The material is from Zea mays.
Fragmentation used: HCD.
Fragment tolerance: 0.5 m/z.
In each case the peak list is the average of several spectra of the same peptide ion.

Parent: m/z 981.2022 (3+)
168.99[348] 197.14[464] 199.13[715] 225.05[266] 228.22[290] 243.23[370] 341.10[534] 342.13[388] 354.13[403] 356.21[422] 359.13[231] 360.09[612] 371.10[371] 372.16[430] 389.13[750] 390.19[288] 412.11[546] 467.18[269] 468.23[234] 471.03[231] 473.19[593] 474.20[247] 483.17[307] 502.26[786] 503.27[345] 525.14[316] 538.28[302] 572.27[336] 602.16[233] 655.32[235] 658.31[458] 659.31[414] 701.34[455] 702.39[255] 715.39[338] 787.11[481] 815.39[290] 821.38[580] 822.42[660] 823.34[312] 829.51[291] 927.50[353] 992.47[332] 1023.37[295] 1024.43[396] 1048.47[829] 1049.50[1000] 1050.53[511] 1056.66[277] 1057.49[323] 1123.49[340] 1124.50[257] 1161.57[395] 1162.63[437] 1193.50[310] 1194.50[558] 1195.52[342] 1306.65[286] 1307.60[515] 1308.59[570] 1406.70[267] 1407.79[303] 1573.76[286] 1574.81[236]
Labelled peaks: 390.19 = y3 | 503.27 = y4 | 602.16 = y5 | 659.31 = y6 | 822.42 = y7 | 992.47 = y9 | 1049.50 = y10 | 1162.63 = y11 | 1573.76 = y15 | 1057.49 = y20^2 | 356.21 = b3 | 715.39 = b6 | 927.50 = b8 | 1056.66 = b9 | 372.16 = y3-H2O | 1161.57 = b22-H2O^2 | 199.13 = a2 | 823.34 = y7 13C | 1050.53 = y10 13C | 1574.81 = y15 13C
Best candidate: LLEPVYLVEIQAPENALGGIYGVLNQ[Deamidated]K - uncertain, 50%; else LLEPVYLVEIQAPENALGGIYGVLN[Deamidated]QK - uncertain, 45%